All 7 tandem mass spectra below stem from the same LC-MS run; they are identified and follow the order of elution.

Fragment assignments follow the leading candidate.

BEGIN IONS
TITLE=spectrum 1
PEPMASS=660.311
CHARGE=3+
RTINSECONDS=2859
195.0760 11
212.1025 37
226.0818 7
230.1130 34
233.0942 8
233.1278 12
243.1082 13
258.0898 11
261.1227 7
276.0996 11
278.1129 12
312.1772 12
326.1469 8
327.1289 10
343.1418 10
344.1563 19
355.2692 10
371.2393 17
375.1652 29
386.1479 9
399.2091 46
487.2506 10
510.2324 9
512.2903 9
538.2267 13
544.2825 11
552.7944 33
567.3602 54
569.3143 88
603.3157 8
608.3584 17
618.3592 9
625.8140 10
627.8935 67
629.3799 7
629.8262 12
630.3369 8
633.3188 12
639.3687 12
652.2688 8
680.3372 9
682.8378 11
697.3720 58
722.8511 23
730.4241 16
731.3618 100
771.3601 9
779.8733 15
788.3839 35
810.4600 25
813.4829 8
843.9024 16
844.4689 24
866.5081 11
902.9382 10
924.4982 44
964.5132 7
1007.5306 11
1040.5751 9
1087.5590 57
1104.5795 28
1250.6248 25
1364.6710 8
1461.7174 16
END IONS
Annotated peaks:
- 312.18: y2 +HR
- 399.21: y3 +S
- 512.29: y4 +I
- 569.31: y5 +G
- 697.37: y6 +Q
- 810.46: y7 +L
- 924.50: y8 +N
- 1087.56: y9 +Y
- 544.28: y9 2+
- 1250.62: y10 +Y
- 625.81: y10 2+
- 1364.67: y11 +N
- 682.84: y11 2+
- 1461.72: y12 +P
- 731.36: y12 2+
- 788.38: y13 2+ +N
- 902.94: y15 2+ +TQ
- 276.10: b2 +(+43.01)-MT
- 722.85: y12-NH3 2+
- 779.87: y13-NH3 2+
- 843.90: y14-NH3 2+
- 258.09: b2-H2O
- 386.15: b3-H2O
- 212.10: int(NP)
- 230.11: int(TQ)
- 243.11: int(QN)
- 278.11: int(NY)
- 326.15: int(NPN)
- 344.16: int(TQN)
- 375.17: int(PNY)
- 538.23: int(PNYY)
- 652.27: int(PNYYN)
Call: (+43.01)-MTQNPNYYNLQGISHR [0.99]
Modifications: carbamylation on the N-terminus
Matched intensity: 63%
Protein: U5 small nuclear ribonucleoprotein 200 kDa helicase (SNRNP200, O75643)
Precursor neutral mass: 1977.911 Da

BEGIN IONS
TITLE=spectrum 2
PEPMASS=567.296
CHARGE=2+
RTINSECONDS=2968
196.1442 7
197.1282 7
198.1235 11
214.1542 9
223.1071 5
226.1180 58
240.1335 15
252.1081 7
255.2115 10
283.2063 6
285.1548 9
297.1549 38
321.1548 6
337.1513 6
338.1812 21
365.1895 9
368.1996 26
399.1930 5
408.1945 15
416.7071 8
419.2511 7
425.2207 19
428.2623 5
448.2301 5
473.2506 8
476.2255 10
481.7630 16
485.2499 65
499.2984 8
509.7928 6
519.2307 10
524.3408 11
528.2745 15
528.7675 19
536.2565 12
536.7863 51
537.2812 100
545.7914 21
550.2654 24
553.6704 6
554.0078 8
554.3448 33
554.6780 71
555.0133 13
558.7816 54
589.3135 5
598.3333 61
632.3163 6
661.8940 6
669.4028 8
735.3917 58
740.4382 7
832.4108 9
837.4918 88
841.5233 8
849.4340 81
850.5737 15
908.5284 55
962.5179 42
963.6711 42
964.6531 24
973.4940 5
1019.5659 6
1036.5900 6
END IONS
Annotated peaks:
- 338.18: y2 +YR
- 485.25: y3 +F
- 598.33: y4 +I
- 735.39: y5 +H
- 368.20: y5 2+
- 849.43: y6 +N
- 425.22: y6 2+
- 962.52: y7 +I
- 481.76: y7 2+
- 285.15: b2 +(+43.01)-QI
- 399.19: b3 +N
- 536.26: b4 +H
- 321.15: y2-NH3
- 832.41: y6-NH3
- 416.71: y6-NH3 2+
- 473.25: y7-NH3 2+
- 519.23: b4-NH3
- 632.32: b5-NH3
- 558.78: prec-NH3 2+
- 365.19: int(INH)
Call: (+43.01)-QINHIFYR [0.99]
Modifications: carbamylation on the N-terminus
Matched intensity: 37%
Protein: Serine/threonine-protein phosphatase 2A 56 kDa regulatory subunit delta isoform (PPP2R5D, Q14738)
Precursor neutral mass: 1132.577 Da

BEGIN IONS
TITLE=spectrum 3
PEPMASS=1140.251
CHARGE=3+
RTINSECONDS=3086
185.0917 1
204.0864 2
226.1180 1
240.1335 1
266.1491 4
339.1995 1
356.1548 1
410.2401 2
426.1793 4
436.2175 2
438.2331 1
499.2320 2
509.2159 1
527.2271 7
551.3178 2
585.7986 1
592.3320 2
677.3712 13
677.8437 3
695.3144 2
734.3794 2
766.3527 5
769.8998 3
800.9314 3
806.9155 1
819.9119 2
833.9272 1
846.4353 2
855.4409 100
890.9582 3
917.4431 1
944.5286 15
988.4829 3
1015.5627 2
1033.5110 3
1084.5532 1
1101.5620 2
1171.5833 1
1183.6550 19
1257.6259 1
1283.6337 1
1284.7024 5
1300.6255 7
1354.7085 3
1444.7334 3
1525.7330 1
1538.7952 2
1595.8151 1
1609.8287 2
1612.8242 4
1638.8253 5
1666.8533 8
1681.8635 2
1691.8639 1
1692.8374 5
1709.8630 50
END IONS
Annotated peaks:
- 677.37: y7
- 944.53: y10 +PAV
- 1015.56: y11 +A
- 1183.66: y13 +PA
- 592.33: y13 2+
- 1284.70: y14 +T
- 1444.73: y15 +C(+57.02)
- 1612.82: y17 +PA
- 806.92: y17 2+
- 890.96: y19 2+ +AP
- 356.15: b4
- 1084.55: b12
- 1171.58: b13 +S
- 1300.63: b14 +E
- 1525.73: b16 +PQ
- 1638.83: b17 +L
- 819.91: b17 2+
- 1709.86: b18 +A
- 1692.84: b18-NH3
- 1681.86: a18
- 185.09: int(PS)
- 226.12: int(PQ)
- 240.13: int(PAA)
- 266.15: int(APP)
- 339.20: int(PQL)
- 410.24: int(PQLA)
- 426.18: int(PPAC(+57.02))
- 438.23: int(PSPGV)
- 527.23: int(PPAC(+57.02)T)
- 551.32: int(PSPGVL)
Call: (+43.01)-GAPSPGVLGPHASEPQLAPPAC(+57.02)TPAAPAVPGPPGPR [0.90]
Modifications: carbamylation on the N-terminus and carbamidomethylation on C22
Matched intensity: 51%
Protein: Serine/threonine-protein kinase PAK 4 (PAK4, O96013)
Precursor neutral mass: 3417.731 Da

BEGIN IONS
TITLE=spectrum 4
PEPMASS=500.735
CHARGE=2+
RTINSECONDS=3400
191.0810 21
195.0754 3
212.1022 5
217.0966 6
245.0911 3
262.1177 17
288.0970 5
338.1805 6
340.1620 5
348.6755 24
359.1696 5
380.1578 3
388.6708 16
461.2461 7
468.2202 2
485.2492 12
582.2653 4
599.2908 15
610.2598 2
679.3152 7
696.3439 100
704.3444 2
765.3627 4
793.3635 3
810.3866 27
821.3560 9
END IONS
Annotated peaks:
- 338.18: y2 +YR
- 485.25: y3 +F
- 599.29: y4 +N
- 696.34: y5 +P
- 348.68: y5 2+
- 810.39: y6 +N
- 191.08: b1 +(+43.01)-F
- 468.22: y3-NH3
- 582.27: y4-NH3
- 679.32: y5-NH3
- 340.16: y5-NH3 2+
- 793.36: y6-NH3
- 288.10: b2-NH3
- 212.10: int(NP)
- 262.12: int(NF)
- 359.17: int(PNF)
Call: (+43.01)-FNPNFYR [0.99]
Modifications: carbamylation on the N-terminus
Matched intensity: 82%
Protein: Ubiquitin-conjugating enzyme E2 Z (UBE2Z, Q9H832)
Precursor neutral mass: 999.455 Da

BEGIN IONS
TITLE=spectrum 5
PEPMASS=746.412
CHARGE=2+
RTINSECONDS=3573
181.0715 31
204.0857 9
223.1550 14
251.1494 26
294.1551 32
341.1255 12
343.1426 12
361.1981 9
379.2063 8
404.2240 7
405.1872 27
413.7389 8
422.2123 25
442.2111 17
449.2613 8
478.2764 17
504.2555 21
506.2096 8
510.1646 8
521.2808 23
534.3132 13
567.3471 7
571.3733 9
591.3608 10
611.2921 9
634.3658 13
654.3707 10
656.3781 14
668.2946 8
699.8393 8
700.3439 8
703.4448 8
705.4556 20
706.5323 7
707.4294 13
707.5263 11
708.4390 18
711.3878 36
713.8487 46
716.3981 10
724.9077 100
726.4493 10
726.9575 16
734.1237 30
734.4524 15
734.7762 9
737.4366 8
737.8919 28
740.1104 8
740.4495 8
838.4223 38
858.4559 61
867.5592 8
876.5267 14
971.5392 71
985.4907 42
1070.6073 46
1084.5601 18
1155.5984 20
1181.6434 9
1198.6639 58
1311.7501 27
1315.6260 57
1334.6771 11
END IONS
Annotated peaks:
- 404.22: y4
- 654.37: y6 +HL
- 711.39: y7 +G
- 858.46: y8 +F
- 971.54: y9 +I
- 1070.61: y10 +V
- 1198.66: y11 +Q
- 1311.75: y12 +L
- 656.38: y12 2+
- 181.07: b1 +(+43.01)-H
- 294.16: b2 +L
- 422.21: b3 +Q
- 521.28: b4 +V
- 634.37: b5 +I
- 1181.64: y11-NH3
- 405.19: b3-NH3
- 504.26: b4-NH3
- 737.89: prec-NH3 2+
- 223.16: int(HL-CO)
- 251.15: int(HL)
- 379.21: int(GHLA)
Call: (+43.01)-HLQVIFGHLAASR [0.99]
Modifications: carbamylation on the N-terminus
Matched intensity: 45%
Protein: Ubiquitin carboxyl-terminal hydrolase 9X (USP9X, Q93008)
Precursor neutral mass: 1490.809 Da

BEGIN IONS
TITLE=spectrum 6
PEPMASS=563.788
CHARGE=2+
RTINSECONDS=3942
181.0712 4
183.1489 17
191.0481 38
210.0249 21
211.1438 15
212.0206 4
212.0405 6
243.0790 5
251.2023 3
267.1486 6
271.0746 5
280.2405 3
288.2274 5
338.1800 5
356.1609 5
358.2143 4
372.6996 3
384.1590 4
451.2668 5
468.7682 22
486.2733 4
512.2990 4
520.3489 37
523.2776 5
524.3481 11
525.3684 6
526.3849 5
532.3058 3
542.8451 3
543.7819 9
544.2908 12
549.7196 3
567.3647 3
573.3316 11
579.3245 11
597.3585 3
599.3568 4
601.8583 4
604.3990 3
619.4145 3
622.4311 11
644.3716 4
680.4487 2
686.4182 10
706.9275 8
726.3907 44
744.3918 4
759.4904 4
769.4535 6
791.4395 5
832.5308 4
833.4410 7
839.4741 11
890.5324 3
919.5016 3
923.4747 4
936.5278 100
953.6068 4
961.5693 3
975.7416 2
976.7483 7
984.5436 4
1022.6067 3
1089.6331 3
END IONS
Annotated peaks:
- 338.18: y2 +YR
- 451.27: y3 +I
- 579.32: y4 +Q
- 726.39: y5 +F
- 839.47: y6 +L
- 936.53: y7 +P
- 468.77: y7 2+
- 191.05: b1 +(+43.01)-M(+15.99)
- 919.50: y7-NH3
- 183.15: int(PL-CO)
- 211.14: int(PL)
- 358.21: int(PLF)
- 486.27: int(PLFQ)
- 599.36: int(PLFQI)
Call: (+43.01)-M(+15.99)PLFQIYR [0.99]
Modifications: carbamylation on the N-terminus and oxidation on M1
Matched intensity: 49%
Protein: Protein DOP1B (DOP1B, Q9Y3R5)
Precursor neutral mass: 1125.561 Da

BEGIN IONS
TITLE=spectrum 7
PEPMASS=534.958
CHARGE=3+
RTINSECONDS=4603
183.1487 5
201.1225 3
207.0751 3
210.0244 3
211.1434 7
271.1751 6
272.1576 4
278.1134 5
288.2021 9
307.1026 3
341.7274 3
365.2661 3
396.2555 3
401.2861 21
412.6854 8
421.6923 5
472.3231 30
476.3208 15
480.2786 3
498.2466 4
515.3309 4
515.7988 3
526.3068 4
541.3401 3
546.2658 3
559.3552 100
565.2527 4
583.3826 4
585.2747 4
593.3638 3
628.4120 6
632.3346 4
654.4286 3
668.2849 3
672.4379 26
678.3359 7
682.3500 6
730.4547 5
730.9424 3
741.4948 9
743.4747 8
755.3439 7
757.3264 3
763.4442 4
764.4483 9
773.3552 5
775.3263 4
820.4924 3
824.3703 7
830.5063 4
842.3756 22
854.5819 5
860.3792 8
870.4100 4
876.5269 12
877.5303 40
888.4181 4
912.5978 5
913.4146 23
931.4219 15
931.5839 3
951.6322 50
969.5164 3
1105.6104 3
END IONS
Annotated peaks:
- 288.20: y2 +LR
- 401.29: y3 +I
- 472.32: y4 +A
- 559.36: y5 +S
- 672.44: y6 +L
- 743.47: y7 +A
- 830.51: y8 +S
- 1105.61: y11 +SST
- 498.25: b4
- 585.27: b5 +S
- 773.36: b7 +ST
- 860.38: b8 +S
- 931.42: b9 +A
- 271.18: y2-NH3
- 541.34: y5-H2O
- 654.43: y6-H2O
- 755.34: b7-H2O
- 842.38: b8-H2O
- 421.69: b8-H2O 2+
- 913.41: b9-H2O
- 201.12: int(LS)
- 272.16: int(SAL)
Call: (+43.01)-LFGHSSTSALSAILR [0.99]
Modifications: carbamylation on the N-terminus
Matched intensity: 52%
Protein: E3 ubiquitin-protein ligase HUWE1 (HUWE1, Q7Z6Z7)
Precursor neutral mass: 1601.852 Da

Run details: In terms of species, the sample is from Homo sapiens. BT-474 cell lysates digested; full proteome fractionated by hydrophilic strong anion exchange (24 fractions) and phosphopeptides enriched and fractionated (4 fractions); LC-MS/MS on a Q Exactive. Sample details: strain: BT-474; material: cultured breast cancer cells; extract: full proteome, hydrophilic strong anion exchange fractionation; fraction: 3. Protease: trypsin. The experiment used HCD for fragmentation.